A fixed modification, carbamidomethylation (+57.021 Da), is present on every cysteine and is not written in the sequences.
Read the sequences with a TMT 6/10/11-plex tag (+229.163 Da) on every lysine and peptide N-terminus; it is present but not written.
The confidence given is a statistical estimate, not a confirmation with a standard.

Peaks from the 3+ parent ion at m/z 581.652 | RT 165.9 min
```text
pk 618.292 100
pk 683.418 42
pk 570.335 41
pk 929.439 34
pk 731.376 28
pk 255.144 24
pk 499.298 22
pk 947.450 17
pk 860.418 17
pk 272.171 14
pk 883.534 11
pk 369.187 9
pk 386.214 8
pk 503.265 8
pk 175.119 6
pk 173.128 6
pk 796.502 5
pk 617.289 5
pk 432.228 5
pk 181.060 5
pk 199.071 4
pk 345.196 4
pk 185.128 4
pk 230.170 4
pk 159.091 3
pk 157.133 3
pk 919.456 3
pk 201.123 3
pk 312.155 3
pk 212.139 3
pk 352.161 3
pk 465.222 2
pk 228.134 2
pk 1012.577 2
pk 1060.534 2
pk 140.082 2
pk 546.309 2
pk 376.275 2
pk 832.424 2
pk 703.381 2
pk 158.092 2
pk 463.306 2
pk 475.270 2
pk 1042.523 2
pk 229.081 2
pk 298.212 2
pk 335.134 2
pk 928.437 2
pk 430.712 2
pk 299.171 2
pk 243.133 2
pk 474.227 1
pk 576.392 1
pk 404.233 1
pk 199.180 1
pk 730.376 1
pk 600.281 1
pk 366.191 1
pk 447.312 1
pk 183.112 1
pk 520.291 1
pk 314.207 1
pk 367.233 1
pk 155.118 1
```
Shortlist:
1) DSADIESILALNPR: secure
Modified residues: only the fixed ones | Elemental formula: C72[13C]4H128N19[15N]O26 | Protein's organism: Homo sapiens | Precursor neutral mass: 1741.934 Da | Stretches of unproven order: none
Assignments:
```text
pk 618.292 100 = b4
pk 683.418 42 = y6
pk 570.335 41 = y5
pk 929.439 34 = b7-H2O
pk 731.376 28 = b5
pk 255.144 24 = y2-NH3
pk 499.298 22 = y4
pk 947.450 17 = b7
pk 860.418 17 = b6
pk 272.171 14 = y2
pk 883.534 11 = y8
pk 369.187 9 = y3-NH3
pk 386.214 8 = y3
pk 503.265 8 = b3
pk 175.119 6 = y1
pk 173.128 6 = int SI-CO
pk 796.502 5 = y7
pk 617.289 5 = unknown
pk 432.228 5 = b2
pk 181.060 5 = unknown
pk 199.071 4 = unknown
pk 345.196 4 = b1
pk 185.128 4 = int LA
pk 230.170 4 = whole tag
pk 159.091 3 = unknown
pk 157.133 3 = int LA-CO
pk 919.456 3 = a7
pk 201.123 3 = int SI
pk 312.155 3 = unknown
pk 212.139 3 = unknown
pk 352.161 3 = unknown
pk 465.222 2 = unknown
pk 228.134 2 = int LN
pk 1012.577 2 = y9
pk 1060.534 2 = b8
pk 140.082 2 = unknown
pk 546.309 2 = unknown
pk 376.275 2 = unknown
pk 832.424 2 = a6
pk 703.381 2 = a5
pk 158.092 2 = y1-NH3
pk 463.306 2 = unknown
pk 475.270 2 = a3
pk 1042.523 2 = b8-H2O
pk 229.081 2 = unknown
pk 298.212 2 = int ILA
pk 335.134 2 = unknown
pk 928.437 2 = unknown
pk 430.712 2 = unknown
pk 299.171 2 = int ALN
pk 243.133 2 = int IE
pk 474.227 1 = unknown
pk 576.392 1 = unknown
pk 404.233 1 = a2
pk 199.180 1 = unknown
pk 730.376 1 = unknown
pk 600.281 1 = b4-H2O
pk 366.191 1 = unknown
pk 447.312 1 = unknown
pk 183.112 1 = int SI-H2O
pk 520.291 1 = unknown
pk 314.207 1 = int SIL
pk 367.233 1 = unknown
pk 155.118 1 = unknown
```

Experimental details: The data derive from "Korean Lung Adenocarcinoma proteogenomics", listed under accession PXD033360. The sample was prepared from Homo sapiens. Sample conditions: material: lung tissue; clinical group: never-smoker lung adenocarcinoma without EGFR or ALK alteration; extract: tryptic peptides, high-pH reversed-phase fraction, global proteome; fraction: 11. The protease here was trypsin. Fragmentation was carried out by HCD, with Q Exactive as the instrument.